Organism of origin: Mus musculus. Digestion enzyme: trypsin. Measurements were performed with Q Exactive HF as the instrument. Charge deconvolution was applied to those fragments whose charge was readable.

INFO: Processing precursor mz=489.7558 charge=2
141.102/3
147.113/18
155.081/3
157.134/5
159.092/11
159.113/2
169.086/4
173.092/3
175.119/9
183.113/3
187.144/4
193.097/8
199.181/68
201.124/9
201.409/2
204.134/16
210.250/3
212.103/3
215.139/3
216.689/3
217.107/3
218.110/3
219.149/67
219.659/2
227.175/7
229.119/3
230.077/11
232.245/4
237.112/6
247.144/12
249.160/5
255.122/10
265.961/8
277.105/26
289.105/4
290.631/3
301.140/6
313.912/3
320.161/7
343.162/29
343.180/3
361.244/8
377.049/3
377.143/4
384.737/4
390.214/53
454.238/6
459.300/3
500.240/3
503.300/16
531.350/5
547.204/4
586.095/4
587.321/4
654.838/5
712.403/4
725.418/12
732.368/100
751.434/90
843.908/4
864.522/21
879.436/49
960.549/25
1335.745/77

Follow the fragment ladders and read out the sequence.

Precursor at m/z 489.7558 and 2+, hence neutral mass 977.497 Da.

y series, read from the C-terminus, starting from water plus a proton (19.018):
y1 147.113: +128.095 = K
y2 204.134: +57.021 = G
y3 390.214: +186.080 = W
y4 503.300: +113.086 = L/I
y6 732.368: +229.068 = a gap consistent with D + N
y7 879.436: +147.068 = F
Spacing between the final y ion and MH+: 99.07 = V

The steps fix VF[229.068]LWGK, where a mass stands for residues that they leave open. Any L could be I.

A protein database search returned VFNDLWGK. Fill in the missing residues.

229.068 Da is ND, whose residues add up to 229.070.
Its calculated mass is 977.497 Da, and the precursor gives 977.497.

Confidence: 99%
Fragment ions: 147.113: y1+ | 159.092: immonium W | 204.134: y2+ | 219.149: a2+ | 247.144: b2+ | 343.162: internal NDL | 343.180: b3-H2O+ | 377.143: internal FND | 390.214: y3+ | 503.300: y4+ | 732.368: y6+ | 879.436: y7+